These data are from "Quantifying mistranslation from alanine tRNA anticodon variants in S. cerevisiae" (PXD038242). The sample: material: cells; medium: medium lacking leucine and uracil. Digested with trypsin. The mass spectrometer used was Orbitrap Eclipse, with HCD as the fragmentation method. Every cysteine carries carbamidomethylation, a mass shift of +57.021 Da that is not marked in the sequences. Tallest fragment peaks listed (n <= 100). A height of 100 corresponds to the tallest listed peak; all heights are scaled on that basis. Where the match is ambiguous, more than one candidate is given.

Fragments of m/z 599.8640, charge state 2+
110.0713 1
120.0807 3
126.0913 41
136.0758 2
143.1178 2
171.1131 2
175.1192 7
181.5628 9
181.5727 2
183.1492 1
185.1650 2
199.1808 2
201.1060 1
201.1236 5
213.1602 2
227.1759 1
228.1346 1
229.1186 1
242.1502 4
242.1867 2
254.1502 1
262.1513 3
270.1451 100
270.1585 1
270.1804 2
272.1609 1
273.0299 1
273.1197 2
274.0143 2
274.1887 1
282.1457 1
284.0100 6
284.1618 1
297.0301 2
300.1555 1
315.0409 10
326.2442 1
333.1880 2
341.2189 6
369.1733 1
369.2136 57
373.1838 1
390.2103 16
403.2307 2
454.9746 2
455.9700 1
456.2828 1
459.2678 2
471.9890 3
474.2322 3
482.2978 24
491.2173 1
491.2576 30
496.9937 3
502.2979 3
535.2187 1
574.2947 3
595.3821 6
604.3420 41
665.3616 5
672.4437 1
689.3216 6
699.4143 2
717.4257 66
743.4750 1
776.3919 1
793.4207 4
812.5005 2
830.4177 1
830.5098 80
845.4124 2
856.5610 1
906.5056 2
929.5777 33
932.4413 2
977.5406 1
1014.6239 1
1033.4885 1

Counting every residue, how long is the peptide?
11 amino acid residues.

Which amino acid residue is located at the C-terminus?
Arginine, i.e. R.

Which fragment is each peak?
175.1192 = y1 +R; 262.1513 = y2 +S; 333.1880 = y3 +A; 390.2103 = y4 +G; 491.2576 = y5 +T; 604.3420 = y6 +I; 717.4257 = y7 +L; 830.5098 = y8 +I; 929.5777 = y9 +V; 270.1451 = b2 +[Acetyl]-GK[Acetyl]; 369.2136 = b3 +V; 482.2978 = b4 +I; 595.3821 = b5 +L; 373.1838 = y4-NH3; 474.2322 = y5-NH3; 699.4143 = y7-H2O; 812.5005 = y8-H2O; 456.2828 = y9-H2O(2+); 242.1502 = a2; 341.2189 = a3; 185.1650 = internal-VI-CO; 199.1808 = internal-IL-CO; 213.1602 = internal-VI; 227.1759 = internal-IL; 242.1867 = internal-K[Acetyl]V-CO; 254.1502 = internal-ITG-H2O; 270.1804 = internal-K[Acetyl]V; 272.1609 = internal-ITG; 326.2442 = internal-VIL; 126.0913 = imm K(ac)-NH3; 143.1178 = imm K(ac)

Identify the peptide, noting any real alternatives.
[Acetyl]-GK[Acetyl]VILITGASR
Confidence in the match: 0.99

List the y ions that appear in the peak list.
y1, y2, y3, y4, y5, y6, y7, y8 and y9.

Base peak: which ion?
m/z 270.1451 is b2: the first 2 residues (GK), charge 1+.

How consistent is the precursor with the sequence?
The mass error is +4.4 ppm, as the calculated m/z is 599.8613.

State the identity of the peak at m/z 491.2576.
The peak at m/z 491.2576 is the ion y5, which here means the last 5 residues (TGASR), charge 1+.